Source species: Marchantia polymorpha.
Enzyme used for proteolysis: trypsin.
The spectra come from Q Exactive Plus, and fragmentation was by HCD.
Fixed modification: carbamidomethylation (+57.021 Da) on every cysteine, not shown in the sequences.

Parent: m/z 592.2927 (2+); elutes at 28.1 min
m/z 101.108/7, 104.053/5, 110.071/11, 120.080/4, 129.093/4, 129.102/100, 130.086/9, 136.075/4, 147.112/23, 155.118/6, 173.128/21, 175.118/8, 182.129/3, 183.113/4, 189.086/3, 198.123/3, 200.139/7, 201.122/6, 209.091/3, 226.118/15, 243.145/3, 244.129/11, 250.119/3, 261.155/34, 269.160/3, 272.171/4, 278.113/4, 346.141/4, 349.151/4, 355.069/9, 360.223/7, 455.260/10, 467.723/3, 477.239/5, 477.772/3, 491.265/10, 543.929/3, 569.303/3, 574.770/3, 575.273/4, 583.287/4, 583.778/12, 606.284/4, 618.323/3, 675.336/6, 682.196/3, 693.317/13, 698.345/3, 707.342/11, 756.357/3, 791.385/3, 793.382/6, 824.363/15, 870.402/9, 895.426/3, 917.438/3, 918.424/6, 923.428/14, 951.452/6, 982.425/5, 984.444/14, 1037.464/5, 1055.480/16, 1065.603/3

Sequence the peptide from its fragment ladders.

Given a precursor m/z of 592.2927 and a charge of 2+, the neutral mass equals 1182.571 Da.

Here is the y series, read from the C-terminus and starting from water plus a proton (19.018):
y1 147.112: +128.094 = K
y2 261.155: +114.043 = N
y3 360.223: +99.068 = V
y4 491.265: +131.042 = M
y5 606.284: +115.019 = D
y6 707.342: +101.058 = T
y7 870.402: +163.060 = Y
y8 984.444: +114.042 = N
y9 1055.480: +71.036 = A
Gap between the last y ion and the whole peptide (MH+): 128.10 = K

For the b series, read from the N-terminus and start from a proton (1.007):
b2 200.139: +199.132 = a gap that could be A + K
b4 477.239: +277.100 = a gap that could be N + Y
b6 693.317: +216.078 = a gap that could be D + T, or E + S
b7 824.363: +131.046 = M
b8 923.428: +99.065 = V
b9 1037.464: +114.036 = N
What is left from the last b ion to MH+ less water: 128.10 = K

The peptide matched here is KANYTDMVNK; its mass is calculated as 1182.570 Da.

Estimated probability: 0.99
Identified fragments: 101.108 a1; 104.053 imm(M); 129.102 y1-H2O; 130.086 y1-NH3; 136.075 imm(Y); 147.112 y1; 182.129 b2-H2O; 183.113 b2-NH3; 200.139 b2; 243.145 y2-H2O; 244.129 y2-NH3; 250.119 int. NY-CO; 261.155 y2; 278.113 int. NY; 346.141 int. DMV; 349.151 int. ANY; 360.223 y3; 477.239 b4; 491.265 y4; 583.287 parent-H2O++; 583.778 parent-NH3++; 606.284 y5; 693.317 b6; 707.342 y6; 824.363 b7; 870.402 y7; 895.426 a8; 923.428 b8; 984.444 y8; 1037.464 b9; 1055.480 y9